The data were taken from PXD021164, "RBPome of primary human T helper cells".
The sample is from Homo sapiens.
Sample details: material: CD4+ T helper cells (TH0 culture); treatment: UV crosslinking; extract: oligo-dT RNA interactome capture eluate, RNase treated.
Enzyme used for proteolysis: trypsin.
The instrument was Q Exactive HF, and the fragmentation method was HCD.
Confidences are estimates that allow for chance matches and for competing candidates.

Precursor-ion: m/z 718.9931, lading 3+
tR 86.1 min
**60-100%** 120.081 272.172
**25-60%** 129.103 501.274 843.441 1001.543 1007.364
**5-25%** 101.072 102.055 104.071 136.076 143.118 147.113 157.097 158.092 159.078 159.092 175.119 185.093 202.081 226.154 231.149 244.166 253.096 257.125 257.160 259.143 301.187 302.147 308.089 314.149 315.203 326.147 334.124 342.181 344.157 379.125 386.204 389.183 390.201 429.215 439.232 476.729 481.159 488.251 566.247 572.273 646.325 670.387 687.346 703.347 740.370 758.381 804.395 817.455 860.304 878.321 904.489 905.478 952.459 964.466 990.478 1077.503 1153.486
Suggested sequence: (cam)-APDM(ox)SSSEEFPSFGAQVAPK
Certainty: unlikely, 15%
Alternative assignments: APDM(ox)SSSE(cam)EFPSFGAQVAPK [unlikely, 10%]; APD(cam)M(ox)SSSEEFPSFGAQVAPK [unlikely, 10%]
Interpreted peaks (best match):
147.113: y1
244.166: y2
315.203: y3
670.387: y7
817.455: y8
904.489: y9
1001.543: y10
501.274: y10²⁺
878.321: b8
1007.364: b9
129.103: y1-H2O
226.154: y2-H2O
860.304: b8-H2O
101.072: a1
257.125: int GAQ
389.183: int PSFG
102.055: imm(E)
120.081: imm(F)